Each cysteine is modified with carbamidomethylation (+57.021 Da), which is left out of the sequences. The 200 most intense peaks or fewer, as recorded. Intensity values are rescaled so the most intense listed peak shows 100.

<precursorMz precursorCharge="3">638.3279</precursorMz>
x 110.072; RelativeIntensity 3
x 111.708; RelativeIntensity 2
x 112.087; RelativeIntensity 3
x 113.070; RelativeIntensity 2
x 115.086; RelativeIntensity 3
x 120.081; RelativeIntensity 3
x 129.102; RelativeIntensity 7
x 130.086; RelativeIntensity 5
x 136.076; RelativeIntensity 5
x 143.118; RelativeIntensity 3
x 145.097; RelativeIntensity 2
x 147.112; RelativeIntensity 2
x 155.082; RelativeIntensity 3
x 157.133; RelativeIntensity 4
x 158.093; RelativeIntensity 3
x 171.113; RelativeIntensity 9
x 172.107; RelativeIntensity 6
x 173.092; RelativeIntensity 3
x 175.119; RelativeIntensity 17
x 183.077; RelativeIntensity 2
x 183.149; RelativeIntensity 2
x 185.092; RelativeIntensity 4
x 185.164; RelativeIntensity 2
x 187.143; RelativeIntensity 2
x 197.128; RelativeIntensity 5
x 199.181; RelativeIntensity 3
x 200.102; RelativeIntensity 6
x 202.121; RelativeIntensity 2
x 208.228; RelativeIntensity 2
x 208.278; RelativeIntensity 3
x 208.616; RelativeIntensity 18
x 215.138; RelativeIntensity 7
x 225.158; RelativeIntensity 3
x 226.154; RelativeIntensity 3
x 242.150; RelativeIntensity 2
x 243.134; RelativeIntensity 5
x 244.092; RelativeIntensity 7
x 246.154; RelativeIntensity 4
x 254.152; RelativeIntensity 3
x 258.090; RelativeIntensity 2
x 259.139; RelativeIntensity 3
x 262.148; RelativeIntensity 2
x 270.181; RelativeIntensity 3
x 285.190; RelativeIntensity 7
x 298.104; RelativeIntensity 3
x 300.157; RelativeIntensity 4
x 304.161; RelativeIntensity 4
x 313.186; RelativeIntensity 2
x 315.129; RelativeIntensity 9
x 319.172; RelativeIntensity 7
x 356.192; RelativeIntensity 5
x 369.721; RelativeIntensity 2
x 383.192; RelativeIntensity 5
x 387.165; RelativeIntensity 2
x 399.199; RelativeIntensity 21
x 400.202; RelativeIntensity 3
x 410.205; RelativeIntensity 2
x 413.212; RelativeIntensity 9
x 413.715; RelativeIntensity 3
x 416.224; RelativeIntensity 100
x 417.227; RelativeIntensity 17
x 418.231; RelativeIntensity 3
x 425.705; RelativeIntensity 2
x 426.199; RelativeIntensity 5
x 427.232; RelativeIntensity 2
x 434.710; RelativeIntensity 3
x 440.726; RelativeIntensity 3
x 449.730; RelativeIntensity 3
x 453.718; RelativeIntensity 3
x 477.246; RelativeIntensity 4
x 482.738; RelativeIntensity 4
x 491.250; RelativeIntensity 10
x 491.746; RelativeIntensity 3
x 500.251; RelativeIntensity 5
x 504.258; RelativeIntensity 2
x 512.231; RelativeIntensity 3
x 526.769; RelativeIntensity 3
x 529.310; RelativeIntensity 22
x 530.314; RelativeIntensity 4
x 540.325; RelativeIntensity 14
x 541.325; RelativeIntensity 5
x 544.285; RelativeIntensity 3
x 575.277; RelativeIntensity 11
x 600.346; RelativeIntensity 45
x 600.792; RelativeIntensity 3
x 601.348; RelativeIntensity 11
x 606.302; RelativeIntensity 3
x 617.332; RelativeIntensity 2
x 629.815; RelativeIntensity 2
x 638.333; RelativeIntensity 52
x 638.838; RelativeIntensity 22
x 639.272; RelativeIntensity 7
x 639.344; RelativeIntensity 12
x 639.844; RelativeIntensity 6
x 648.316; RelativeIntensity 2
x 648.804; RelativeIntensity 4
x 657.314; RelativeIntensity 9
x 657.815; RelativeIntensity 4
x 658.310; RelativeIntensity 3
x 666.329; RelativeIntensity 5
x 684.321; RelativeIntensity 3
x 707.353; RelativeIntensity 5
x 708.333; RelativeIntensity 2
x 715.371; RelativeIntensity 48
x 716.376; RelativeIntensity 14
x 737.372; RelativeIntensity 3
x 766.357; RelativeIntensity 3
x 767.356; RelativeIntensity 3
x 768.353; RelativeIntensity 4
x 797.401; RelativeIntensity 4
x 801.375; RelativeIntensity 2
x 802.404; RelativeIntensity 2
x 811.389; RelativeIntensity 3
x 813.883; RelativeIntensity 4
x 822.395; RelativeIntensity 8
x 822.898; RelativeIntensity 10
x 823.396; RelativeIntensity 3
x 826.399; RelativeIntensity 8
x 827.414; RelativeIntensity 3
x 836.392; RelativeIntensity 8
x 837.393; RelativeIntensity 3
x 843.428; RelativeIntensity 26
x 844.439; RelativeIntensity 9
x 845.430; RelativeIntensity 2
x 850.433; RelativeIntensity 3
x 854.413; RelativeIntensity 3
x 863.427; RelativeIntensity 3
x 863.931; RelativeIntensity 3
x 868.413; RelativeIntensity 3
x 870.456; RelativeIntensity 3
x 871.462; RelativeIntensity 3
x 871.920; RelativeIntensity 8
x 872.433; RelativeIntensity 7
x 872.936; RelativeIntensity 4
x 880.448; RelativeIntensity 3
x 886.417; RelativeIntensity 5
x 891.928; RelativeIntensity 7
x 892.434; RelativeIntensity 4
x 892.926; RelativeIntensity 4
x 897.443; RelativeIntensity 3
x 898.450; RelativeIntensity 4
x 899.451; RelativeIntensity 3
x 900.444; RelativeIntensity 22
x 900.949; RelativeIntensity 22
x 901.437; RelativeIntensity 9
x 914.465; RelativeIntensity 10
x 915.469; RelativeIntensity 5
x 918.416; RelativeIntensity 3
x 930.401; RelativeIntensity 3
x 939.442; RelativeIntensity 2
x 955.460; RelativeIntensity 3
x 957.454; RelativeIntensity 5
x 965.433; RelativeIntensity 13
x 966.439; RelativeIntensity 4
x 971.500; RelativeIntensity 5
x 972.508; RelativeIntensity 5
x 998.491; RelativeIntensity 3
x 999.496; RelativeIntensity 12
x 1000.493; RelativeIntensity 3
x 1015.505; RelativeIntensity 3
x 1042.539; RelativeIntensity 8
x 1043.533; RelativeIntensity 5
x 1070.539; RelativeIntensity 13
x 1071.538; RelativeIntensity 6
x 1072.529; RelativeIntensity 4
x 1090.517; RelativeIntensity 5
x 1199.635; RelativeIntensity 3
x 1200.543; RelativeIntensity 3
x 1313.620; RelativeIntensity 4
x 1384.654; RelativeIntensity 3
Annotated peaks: y(1) +R (175.119) | y(2) +S (262.148) | y(3) +G (319.172) | y(4) +P (416.224) | y(4) 2+ (208.616) | y(5) +L (529.310) | y(6) +A (600.346) | y(7) +D (715.371) | y(8) +Q (843.428) | y(9) +A (914.465) | y(10) +T (1015.505) | y(15) 2+ (822.395) | y(16) 2+ +V (871.920) | y(17) 2+ +G (900.444) | b(2) +LG (171.113) | b(3) +V (270.181) | b(5) +NR (540.325) | b(7) +PC (797.401) | b(8) +T (898.450) | b(8) 2+ (449.730) | b(9) +T (999.496) | b(9) 2+ (500.251) | b(10) +A (1070.539) | b(12) +QD (1313.620) | b(12) 2+ (657.314) | b(13) +A (1384.654) | b(16) 2+ +LPG (826.399) | y(1)-NH3 (158.093) | y(4)-NH3 (399.199) | y(4)-NH3 2+ (200.102) | y(8)-H2O 2+ (413.212) | y(9)-NH3 (897.443) | y(10)-NH3 (998.491) | y(15)-NH3 2+ (813.883) | y(16)-NH3 2+ (863.427) | y(17)-NH3 2+ (891.928) | b(8)-H2O (880.448) | b(8)-H2O 2+ (440.726) | b(9)-H2O 2+ (491.250) | b(10)-H2O 2+ (526.769) | b(12)-H2O 2+ (648.316) | b(12)-NH3 2+ (648.804) | b(13)-NH3 2+ (684.321) | a(2) (143.118) | a(8) (870.456) | a(9) (971.500) | a(10) (1042.539) | int. TA-CO (145.097) | int. PG (155.082) | int. TA (173.092) | int. QD (244.092) | int. PC (258.090) | int. AQD (315.129) | immonium R-NH3 (112.087) | y(4)-NH3 iso1 (400.202) | y(8)-H2O 2+ iso1 (413.715) | y(4) iso1 (417.227) | y(4) iso2 (418.231) | y(5) iso1 (530.314) | b(5) iso1 (541.325) | y(6) iso1 (601.348) | b(12) 2+ iso1 (657.815) | y(7) iso1 (716.376) | y(15) 2+ iso1 (822.898) | y(15) 2+ iso2 (823.396) | y(8) iso1 (844.439) | y(16)-NH3 2+ iso1 (863.931) | a(8) iso1 (871.462) | y(17)-NH3 2+ iso1 (892.434) | b(8) iso1 (899.451) | y(17) 2+ iso1 (900.949) | y(9) iso1 (915.469) | a(9) iso1 (972.508) | b(9) iso1 (1000.493) | a(10) iso1 (1043.533) | b(10) iso1 (1071.538)
Leading candidate: LGVNRPCTTAQDALPGSR
Probability correct: 99%
Theoretical neutral mass: 1911.9585 Da; Matched intensity: 63%; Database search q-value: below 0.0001; Observed mass: 1911.962 Da; Residues the ladder does not order: N4-R5, P6-C7

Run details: Protein cleavage by trypsin. MS2 spectra: HCD, acquired on Q Exactive.